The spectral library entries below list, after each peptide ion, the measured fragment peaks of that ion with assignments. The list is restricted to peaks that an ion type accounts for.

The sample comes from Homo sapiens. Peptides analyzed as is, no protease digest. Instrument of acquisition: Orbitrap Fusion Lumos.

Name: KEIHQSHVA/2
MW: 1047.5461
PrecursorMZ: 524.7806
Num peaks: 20
110.072 8 imm(H)
189.124 3 y2
240.135 4 b2-H2O
371.230 3 b3
413.216 2 y4
460.734 2 y8^2
508.288 2 b4
515.776 2 precursor-H2O^2
541.275 3 y5
636.349 3 b5
678.335 7 y6
723.382 2 b6
791.419 9 y7
832.445 18 a7
842.427 9 b7-H2O
860.442 42 b7
920.463 6 y8
931.513 20 a8
959.508 23 b8
1048.556 100 precursor
Confidence in the match: 0.99

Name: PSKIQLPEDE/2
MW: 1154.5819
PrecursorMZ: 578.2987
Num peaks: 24
148.061 9 y1
227.103 17 internal-PE
245.078 6 y2-H2O
263.088 23 y2
313.188 16 b3
342.131 20 internal-PED
408.262 10 b4-H2O
426.273 15 b4
471.174 12 y4-H2O
489.184 98 y4
537.305 5 b5-NH3
554.331 27 b5
602.269 21 y5
639.421 9 a6
649.405 6 b6-H2O
650.390 9 b6-NH3
667.416 93 b6
764.467 11 b7
865.514 7 a8
893.512 34 b8
971.507 9 y8
1008.538 61 b9
1058.539 24 y9
1155.593 100 precursor
Confidence in the match: 0.99

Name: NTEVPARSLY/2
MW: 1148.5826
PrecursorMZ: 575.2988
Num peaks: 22
102.055 2 imm(E)
136.076 4 imm(Y)
182.082 3 y1
188.104 6 a2
198.088 3 b2-H2O
199.072 2 b2-NH3
201.124 2 internal-SL
216.099 19 b2
231.098 3 internal-TE
327.131 7 b3-H2O
328.115 2 b3-NH3
345.142 11 b3
426.200 4 b4-H2O
427.184 1 b4-NH3
444.211 2 b4
525.316 1 internal-PARSL
609.338 1 y5
706.391 100 y6
805.460 25 y7
916.494 2 y8-H2O
934.503 28 y8
968.520 2 b9
Confidence in the match: 0.99